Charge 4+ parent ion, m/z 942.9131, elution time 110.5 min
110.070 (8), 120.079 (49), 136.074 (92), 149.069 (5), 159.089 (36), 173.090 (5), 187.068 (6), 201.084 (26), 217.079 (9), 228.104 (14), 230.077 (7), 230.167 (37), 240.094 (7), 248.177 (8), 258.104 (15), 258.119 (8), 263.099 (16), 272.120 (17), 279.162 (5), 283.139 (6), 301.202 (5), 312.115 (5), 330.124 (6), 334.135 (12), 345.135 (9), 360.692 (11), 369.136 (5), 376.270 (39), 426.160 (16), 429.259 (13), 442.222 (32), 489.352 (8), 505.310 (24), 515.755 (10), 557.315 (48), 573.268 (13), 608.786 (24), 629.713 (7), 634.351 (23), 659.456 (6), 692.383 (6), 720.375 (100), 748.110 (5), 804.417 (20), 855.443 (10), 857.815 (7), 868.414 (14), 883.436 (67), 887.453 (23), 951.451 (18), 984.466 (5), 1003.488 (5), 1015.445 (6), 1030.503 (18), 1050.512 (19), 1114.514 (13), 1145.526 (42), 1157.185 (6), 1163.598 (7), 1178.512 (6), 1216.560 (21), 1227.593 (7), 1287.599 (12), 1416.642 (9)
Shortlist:
1. (+229.16)-AQQYYFDAAEAEAWMSEQELYM(+15.99)M(+15.99)SEEK(+229.16) [98%]
Modified residues: a TMT 6/10/11-plex tag on the N-terminus, oxidation on M22, oxidation on M23 and a TMT 6/10/11-plex tag on K27; Mass error: -13.0 ppm; Intensity explained: 78%; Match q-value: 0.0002; Protein match: Spectrin beta chain, non-erythrocytic 1 (Sptbn1, Q62261); Protein's organism: Mus musculus; Order taken from the database: A11-L20, M23-S24
Ions assigned:
120.08,Imm-F
136.07,Imm-Y
159.09,Imm-W
173.09,AE-CO internal
187.07,DA internal
201.08,AE internal
217.08,SE internal
230.17,cleaved tag
240.09,EQ-H2O internal
258.10,EQ internal
258.12,AW internal
263.10,FD internal
272.12,AAE internal
301.20,b1
312.12,EAE-H2O internal
330.12,EAE internal
334.14,FDA internal
345.14,SEQ internal
376.27,y1
426.16,YFD internal
429.26,b2
505.31,y2
557.32,b3
634.35,y3
692.38,a4
720.38,b4
804.42,y5-CH4SO
855.44,a5
868.41,y5
883.44,b5
951.45,y6-CH4SO
1015.45,y6
1030.50,b6
1114.51,y7-CH4SO
1145.53,b7
1178.51,y7
1216.56,b8
1227.59,y8-CH4SO
1287.60,b9
1416.64,b10

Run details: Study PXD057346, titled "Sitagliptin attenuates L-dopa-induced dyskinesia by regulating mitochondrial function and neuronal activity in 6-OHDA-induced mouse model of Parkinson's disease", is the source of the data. The sample material stems from Mus musculus. Experimental condition: run type: fraction series; material: striatum; mixed conditions: vehicle + L-dopa and sitagliptin + L-dopa; fraction: fraction 11. Digest: trypsin. Mass spectrometer Orbitrap Exploris 240, fragmentation HCD.